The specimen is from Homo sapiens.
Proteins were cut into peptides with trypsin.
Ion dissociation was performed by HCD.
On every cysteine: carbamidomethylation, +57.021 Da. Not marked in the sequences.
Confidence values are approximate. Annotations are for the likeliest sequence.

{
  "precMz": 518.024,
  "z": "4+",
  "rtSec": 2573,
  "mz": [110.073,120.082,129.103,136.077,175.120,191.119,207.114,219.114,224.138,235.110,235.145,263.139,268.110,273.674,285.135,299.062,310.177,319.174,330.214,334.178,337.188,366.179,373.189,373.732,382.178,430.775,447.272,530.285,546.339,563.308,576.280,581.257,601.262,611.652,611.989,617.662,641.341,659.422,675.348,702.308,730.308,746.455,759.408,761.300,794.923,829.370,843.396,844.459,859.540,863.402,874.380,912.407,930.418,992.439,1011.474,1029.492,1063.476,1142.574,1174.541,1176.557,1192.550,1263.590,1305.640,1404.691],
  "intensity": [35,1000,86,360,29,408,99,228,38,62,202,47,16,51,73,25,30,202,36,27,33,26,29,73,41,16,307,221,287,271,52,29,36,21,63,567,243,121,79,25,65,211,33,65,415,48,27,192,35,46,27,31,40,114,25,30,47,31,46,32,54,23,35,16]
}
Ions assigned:
m/z 175.12: y1 +R
m/z 319.17: y3 +GS
m/z 447.27: y4 +K
m/z 224.14: y4++
m/z 546.34: y5 +V
m/z 273.67: y5++
m/z 659.42: y6 +L
m/z 330.21: y6++
m/z 746.46: y7 +S
m/z 373.73: y7++
m/z 859.54: y8 +L
m/z 759.41: y13++
m/z 794.92: y14++ +A
m/z 530.29: y14+++
m/z 844.46: y15++ +V
m/z 563.31: y15+++
m/z 617.66: y16+++ +Y
m/z 641.34: y17+++ +A
m/z 219.11: b2 +FA
m/z 382.18: b3 +Y
m/z 191.12: a2
m/z 207.11: int. AY-CO
m/z 235.11: int. AY
m/z 235.15: int. YV-CO
m/z 263.14: int. YV
m/z 334.18: int. AYV
m/z 120.08: imm(F)
m/z 136.08: imm(Y)
Peptide call: FAYVAEREDELSLVKGSR
Reliability: 99%
Monoisotopic mass: 2068.0589 Da
Intensity explained: 80%
Precursor neutral mass: 2068.067 Da
Further peaks fit a co-eluting peptide: FHTMDELVEHYK (3+, m/z 516.91): b2 285.14, y2 310.18, y4 576.28, y5 675.35, b6 761.30, b7 874.38